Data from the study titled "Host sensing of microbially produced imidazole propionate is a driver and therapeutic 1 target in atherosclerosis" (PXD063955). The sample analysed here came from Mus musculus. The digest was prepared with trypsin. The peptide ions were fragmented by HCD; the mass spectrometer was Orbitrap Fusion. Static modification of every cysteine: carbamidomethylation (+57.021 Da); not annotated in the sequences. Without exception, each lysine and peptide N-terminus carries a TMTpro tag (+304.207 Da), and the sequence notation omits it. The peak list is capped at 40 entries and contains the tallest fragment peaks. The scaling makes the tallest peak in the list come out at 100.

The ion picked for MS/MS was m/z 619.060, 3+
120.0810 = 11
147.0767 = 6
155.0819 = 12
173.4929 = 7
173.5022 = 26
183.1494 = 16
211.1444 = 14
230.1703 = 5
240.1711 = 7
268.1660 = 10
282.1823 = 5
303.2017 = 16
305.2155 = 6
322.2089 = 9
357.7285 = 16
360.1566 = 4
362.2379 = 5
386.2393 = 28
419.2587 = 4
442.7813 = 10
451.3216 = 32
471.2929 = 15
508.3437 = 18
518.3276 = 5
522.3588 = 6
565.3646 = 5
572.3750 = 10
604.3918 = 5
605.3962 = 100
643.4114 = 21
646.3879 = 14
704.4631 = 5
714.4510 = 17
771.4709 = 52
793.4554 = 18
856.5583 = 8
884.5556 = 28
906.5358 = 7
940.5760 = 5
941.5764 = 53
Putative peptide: GPLAAGLGPLVPGK
P(correct): 0.99
Modified residues: only the fixed ones
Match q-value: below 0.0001
Protein: Transcription factor MafG (Mafg, O54790)
Residues: 131-144
Measured neutral mass: 1854.158 Da
Order taken from the database: P2-L3, P9-L10
Fragment assignments: {"int. GP": 155.0819, "int. PL-CO": 183.1494, "int. PL": 211.1444, "int. LGP": 268.1660, "int. PLA": 282.1823, "y3++": 303.2017, "tag ion": 305.2155, "b1": 362.2379, "y1": 451.3216, "y2": 508.3437, "b3": 572.3750, "y3": 605.3962, "b4": 643.4114, "y4": 704.4631, "b5": 714.4510, "b6": 771.4709, "a7": 856.5583, "b7": 884.5556, "b8": 941.5764}